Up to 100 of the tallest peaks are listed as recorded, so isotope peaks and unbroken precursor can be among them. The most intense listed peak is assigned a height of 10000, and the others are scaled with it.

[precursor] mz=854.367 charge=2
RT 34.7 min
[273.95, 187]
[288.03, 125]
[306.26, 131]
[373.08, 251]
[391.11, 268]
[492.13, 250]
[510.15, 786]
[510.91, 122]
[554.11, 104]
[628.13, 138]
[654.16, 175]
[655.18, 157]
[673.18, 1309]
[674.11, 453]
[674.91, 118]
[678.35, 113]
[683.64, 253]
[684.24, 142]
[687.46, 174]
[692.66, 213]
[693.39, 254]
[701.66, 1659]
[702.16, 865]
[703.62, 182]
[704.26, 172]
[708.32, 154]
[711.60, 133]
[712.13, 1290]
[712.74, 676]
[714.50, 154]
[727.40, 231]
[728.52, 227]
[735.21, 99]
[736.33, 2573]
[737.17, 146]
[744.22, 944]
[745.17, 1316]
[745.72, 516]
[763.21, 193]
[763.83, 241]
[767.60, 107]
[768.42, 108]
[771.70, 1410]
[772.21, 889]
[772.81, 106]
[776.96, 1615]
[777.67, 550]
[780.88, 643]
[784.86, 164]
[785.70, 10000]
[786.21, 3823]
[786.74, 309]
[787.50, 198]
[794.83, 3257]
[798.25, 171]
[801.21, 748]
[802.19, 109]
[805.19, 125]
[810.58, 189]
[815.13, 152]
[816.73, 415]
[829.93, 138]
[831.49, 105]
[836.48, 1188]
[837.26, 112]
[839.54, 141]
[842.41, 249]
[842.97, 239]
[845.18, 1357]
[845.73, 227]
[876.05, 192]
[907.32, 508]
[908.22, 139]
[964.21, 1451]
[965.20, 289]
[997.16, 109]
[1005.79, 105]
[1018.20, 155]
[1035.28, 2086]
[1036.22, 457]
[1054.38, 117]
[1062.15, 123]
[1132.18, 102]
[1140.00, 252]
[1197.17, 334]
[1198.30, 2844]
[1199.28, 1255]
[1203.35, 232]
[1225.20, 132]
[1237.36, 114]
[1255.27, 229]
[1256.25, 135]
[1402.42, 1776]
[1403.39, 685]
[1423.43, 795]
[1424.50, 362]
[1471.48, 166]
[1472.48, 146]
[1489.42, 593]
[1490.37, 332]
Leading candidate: HSGEENFYAYGFSVT
ID confidence: 99%
Modifications: none
Molecular formula: C78H102N18O26
Share of listed intensity explained: 60%
Cleavages seen: 8 of 14
Protein's organism: Homo sapiens
Precursor neutral mass: 1706.719 Da
Explained peaks:
y5-H2O+: 492.13
y5+: 510.15
y6+: 673.18
y6+ isotope: 674.11
b12++: 701.66
b13-H2O++: 736.33
y7+: 744.22
b13++: 745.17
b14-H2O++: 785.70
b14++: 794.83
b7+: 801.21
b7+ isotope: 802.19
precursor-H2O++: 845.18
y8+: 907.32
y8+ isotope: 908.22
b8+: 964.21
b8+ isotope: 965.20
b9+: 1035.28
b9+ isotope: 1036.22
b10+: 1198.30
b10+ isotope: 1199.28
b11+: 1255.27
b11+ isotope: 1256.25
b12+: 1402.42
b12+ isotope: 1403.39
b13+: 1489.42
b13+ isotope: 1490.37

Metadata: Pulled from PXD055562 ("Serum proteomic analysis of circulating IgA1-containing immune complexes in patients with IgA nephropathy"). The sample was prepared from Homo sapiens. Protease used: trypsin. Which instrument? LTQ Orbitrap Velos. Fragment m/z values are accurate only to about 0.5.